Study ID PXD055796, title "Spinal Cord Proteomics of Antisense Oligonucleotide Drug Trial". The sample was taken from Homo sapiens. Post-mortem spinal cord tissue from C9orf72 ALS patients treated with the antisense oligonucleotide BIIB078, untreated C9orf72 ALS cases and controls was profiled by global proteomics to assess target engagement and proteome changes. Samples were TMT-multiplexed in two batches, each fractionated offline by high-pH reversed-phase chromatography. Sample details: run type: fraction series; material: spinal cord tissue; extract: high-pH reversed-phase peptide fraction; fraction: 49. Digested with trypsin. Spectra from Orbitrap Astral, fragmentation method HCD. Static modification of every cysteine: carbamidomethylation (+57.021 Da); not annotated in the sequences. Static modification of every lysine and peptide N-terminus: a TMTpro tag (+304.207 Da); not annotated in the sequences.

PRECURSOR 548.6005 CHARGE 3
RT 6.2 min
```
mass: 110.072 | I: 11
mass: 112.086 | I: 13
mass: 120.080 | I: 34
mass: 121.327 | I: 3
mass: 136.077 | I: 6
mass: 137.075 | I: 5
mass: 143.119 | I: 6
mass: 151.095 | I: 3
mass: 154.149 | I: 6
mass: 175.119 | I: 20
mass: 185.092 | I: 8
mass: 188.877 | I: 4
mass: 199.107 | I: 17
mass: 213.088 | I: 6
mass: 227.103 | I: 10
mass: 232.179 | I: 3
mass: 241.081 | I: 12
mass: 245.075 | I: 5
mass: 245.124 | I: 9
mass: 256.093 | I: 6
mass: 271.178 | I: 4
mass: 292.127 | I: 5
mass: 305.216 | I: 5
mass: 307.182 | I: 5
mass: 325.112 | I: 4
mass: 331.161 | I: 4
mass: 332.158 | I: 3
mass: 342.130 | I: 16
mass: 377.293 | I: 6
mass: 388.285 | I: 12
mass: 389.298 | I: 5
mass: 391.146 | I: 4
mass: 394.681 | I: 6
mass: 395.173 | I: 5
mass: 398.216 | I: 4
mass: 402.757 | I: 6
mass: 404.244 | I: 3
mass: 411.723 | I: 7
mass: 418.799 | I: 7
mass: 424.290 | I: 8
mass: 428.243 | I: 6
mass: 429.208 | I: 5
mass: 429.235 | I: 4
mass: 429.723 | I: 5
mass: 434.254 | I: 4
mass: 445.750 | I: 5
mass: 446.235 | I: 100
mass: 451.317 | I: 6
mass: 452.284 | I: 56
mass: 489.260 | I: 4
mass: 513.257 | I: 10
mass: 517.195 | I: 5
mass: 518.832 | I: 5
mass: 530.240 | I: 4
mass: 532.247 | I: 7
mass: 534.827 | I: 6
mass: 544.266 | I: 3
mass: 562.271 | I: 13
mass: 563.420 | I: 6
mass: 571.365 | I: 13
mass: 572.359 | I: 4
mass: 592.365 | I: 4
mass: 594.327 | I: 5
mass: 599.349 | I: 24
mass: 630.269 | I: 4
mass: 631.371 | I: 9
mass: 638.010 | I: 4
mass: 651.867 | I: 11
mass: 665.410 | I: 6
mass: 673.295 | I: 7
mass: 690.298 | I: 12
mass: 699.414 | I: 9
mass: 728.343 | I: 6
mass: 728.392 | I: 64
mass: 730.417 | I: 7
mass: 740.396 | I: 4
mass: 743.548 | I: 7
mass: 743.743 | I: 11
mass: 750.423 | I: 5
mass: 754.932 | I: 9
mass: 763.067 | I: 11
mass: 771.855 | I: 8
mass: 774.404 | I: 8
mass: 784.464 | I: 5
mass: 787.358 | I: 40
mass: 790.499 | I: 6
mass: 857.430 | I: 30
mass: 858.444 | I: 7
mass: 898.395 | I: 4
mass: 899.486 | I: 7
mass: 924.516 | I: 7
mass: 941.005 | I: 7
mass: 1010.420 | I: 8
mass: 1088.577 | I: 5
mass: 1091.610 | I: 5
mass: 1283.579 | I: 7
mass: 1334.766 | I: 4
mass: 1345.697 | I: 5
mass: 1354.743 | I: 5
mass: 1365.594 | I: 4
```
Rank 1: FFEEPEDPSSR
How sure: near certain
Formula: C67[13C]7H107N15[15N]2O25
Theoretical neutral mass: 1642.7800 Da
Mass error: -0.2 ppm
Matched intensity: 50%
From protein: Serine/threonine-protein phosphatase 2A 55 kDa regulatory subunit B delta isoform (PPP2R2D, Q66LE6)
Organism: Homo sapiens
Order not shown by the fragments: E6-D7, P8-S10
Fragment annotation: imm(R-NH3) = 112.086, imm(F) = 120.080, y1 = 175.119, int(PS) = 185.092, int(EP-CO) = 199.107, int(DP) = 213.088, int(EP) = 227.103, int(ED) = 245.075, y2-NH3 = 245.124, intact tag = 305.216, y3-NH3 = 332.158, int(PED) = 342.130, a1 = 424.290, y4-NH3 = 429.208, y4 = 446.235, b1 = 452.284, b2 = 599.349, y6 = 690.298, b3 = 728.392, y7 = 787.358, b4 = 857.430, y8-H2O = 898.395